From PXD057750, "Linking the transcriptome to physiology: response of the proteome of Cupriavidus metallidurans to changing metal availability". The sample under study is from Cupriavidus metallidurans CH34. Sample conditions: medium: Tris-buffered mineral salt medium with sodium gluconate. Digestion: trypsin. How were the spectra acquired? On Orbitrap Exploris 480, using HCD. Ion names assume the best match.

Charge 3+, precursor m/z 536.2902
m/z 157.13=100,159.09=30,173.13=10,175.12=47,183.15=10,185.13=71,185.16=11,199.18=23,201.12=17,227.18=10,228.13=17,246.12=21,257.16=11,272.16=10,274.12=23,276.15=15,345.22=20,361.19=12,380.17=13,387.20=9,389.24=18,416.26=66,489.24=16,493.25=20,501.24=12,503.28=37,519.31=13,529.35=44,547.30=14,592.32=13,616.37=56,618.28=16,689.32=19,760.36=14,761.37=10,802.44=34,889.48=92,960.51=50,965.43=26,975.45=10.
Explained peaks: 175.12 [y1 +R], 345.22 [y3 +AV], 416.26 [y4 +A], 529.35 [y5 +L], 380.17 [b3 +GQH(+57.02)], 493.25 [b4 +L], 592.32 [b5 +V], 361.19 [b6^2+ +E], 965.43 [b8 +ED], 257.16 [y2-NH3]
Match: GQH(+57.02)LVEEDLLAAVR, probability 45% or (+57.02)-GQHLVEEDLLAAVR, probability 25%
The site of the modification is ambiguous.
Neutral mass: 1605.849 Da